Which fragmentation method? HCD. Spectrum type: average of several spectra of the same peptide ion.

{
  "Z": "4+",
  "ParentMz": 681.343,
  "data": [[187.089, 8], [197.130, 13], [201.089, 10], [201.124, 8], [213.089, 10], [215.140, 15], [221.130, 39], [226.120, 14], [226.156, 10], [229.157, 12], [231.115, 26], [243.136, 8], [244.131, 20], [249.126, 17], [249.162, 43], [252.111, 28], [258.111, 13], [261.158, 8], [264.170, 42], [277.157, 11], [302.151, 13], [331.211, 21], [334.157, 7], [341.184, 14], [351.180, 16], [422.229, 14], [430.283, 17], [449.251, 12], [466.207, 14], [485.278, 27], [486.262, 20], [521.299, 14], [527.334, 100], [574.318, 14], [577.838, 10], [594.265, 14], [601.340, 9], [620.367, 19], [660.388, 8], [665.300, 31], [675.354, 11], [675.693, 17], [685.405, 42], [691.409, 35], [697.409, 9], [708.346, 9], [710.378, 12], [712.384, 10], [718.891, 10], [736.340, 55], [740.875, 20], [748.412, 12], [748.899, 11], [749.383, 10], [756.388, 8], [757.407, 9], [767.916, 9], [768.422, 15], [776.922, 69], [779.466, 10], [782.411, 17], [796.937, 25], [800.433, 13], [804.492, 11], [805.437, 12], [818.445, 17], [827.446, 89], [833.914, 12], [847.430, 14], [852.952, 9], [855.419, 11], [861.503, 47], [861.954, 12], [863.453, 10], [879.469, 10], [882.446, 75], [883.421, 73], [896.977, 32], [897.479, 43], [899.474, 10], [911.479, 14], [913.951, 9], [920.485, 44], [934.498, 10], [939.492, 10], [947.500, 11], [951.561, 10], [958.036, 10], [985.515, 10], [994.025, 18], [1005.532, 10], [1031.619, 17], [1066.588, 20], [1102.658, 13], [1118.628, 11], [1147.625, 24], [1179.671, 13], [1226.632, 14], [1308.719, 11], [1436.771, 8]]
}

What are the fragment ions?
331.211 [y3]; 430.283 [y4]; 527.334 [y5]; 264.170 [y5(2+)]; 685.405 [y7]; 800.433 [y8]; 897.479 [y9]; 449.251 [y9(2+)]; 1226.632 [y12]; 748.412 [y14(2+)]; 776.922 [y15(2+)]; 827.446 [y16(2+)]; 920.485 [y17(2+)]; 994.025 [y18(2+)]; 710.378 [y20(3+)]; 252.111 [b3]; 351.180 [b4]; 466.207 [b5]; 594.265 [b6]; 665.300 [b7]; 736.340 [b8]; 883.421 [b9]; 782.411 [y8-18]; 879.469 [y9-18]; 767.916 [y15-18(2+)]; 818.445 [y16-18(2+)]; 911.479 [y17-18(2+)]; 985.515 [y18-17(2+)]; 708.346 [a8]; 855.419 [a9]; 197.130 [internal-PV]; 213.089 [internal-PD]; 334.157 [internal-FW]; 768.422 [y15-18(2+) 13C]

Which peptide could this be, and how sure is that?
GGHVDQAAFWTGLRPMTPDGTPVVGR (confidence 99%)

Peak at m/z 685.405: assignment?
The ion y7 accounts for m/z 685.405: the last 7 residues (GTPVVGR), charge 1+.

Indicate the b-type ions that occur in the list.
b3, b4, b5, b6, b7, b8 and b9.